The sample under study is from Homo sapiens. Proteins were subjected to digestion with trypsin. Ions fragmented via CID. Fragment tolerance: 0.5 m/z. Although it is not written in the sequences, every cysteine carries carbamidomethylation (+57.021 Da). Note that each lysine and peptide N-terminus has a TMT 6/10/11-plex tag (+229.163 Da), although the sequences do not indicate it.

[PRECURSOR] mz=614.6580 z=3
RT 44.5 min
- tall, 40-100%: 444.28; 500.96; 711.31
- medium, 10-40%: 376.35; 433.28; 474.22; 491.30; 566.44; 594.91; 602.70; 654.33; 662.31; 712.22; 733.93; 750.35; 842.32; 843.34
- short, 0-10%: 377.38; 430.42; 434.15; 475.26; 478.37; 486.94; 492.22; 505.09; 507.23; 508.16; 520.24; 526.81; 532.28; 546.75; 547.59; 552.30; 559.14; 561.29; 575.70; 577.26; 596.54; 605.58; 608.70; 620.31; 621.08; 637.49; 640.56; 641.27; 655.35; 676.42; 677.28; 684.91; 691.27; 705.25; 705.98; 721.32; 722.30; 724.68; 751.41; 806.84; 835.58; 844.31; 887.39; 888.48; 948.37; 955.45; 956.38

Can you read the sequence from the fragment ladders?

The precursor appears at m/z 614.6580 with charge 3+; its neutral mass is 1840.952 Da.

y ladder, read from the C-terminal end, beginning with water plus a proton (19.018):
y1 376.35: +357.33 = K(+229.16)
y2 491.30: +114.95 = D
y3 654.33: +163.03 = Y
y4 711.31: +56.98 = G
y5 842.32: +131.01 = M
y6 955.45: +113.13 = L/I
From the last y ion to the whole peptide (MH+): 886.51 = residues not identified by this step

We read the b series from the N-terminus, starting from a proton (1.007):
b2 474.22: +473.21 = tentatively D + E, or F + P, or L/I + M, or M(+15.99) + P, after taking off the terminal +229.16, order unknown
b4 750.35: +276.13 = tentatively E + F, or E + M(+15.99), or L/I + Y, order unknown
b5 887.39: +137.04 = H

Together the steps give (473.21 Da)(276.13 Da)HLMGYDK, with each open stretch written as its mass. L is written for L/I.

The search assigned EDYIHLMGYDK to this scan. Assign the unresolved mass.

The gap of 473.21 is (tmt)-ED, calculated 473.232.
The gap of 276.13 is YI, calculated 276.147.
The whole peptide comes to 1840.944 Da, against 1840.952 measured.

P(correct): 90%
Marked peaks: 376.35 y1 | 491.30 y2 | 654.33 y3 | 711.31 y4 | 842.32 y5 | 955.45 y6 | 478.37 y6²⁺ | 546.75 y7²⁺ | 684.91 y9²⁺ | 474.22 b2 | 750.35 b4 | 887.39 b5 | 444.28 b5²⁺ | 500.96 b6²⁺ | 566.44 b7²⁺ | 594.91 b8²⁺ | 676.42 b9²⁺ | 733.93 b10²⁺ | 377.38 y1 isotope | 475.26 b2 isotope | 492.22 y2 isotope | 655.35 y3 isotope | 712.22 y4 isotope | 751.41 b4 isotope | 843.34 y5 isotope | 888.48 b5 isotope | 956.38 y6 isotope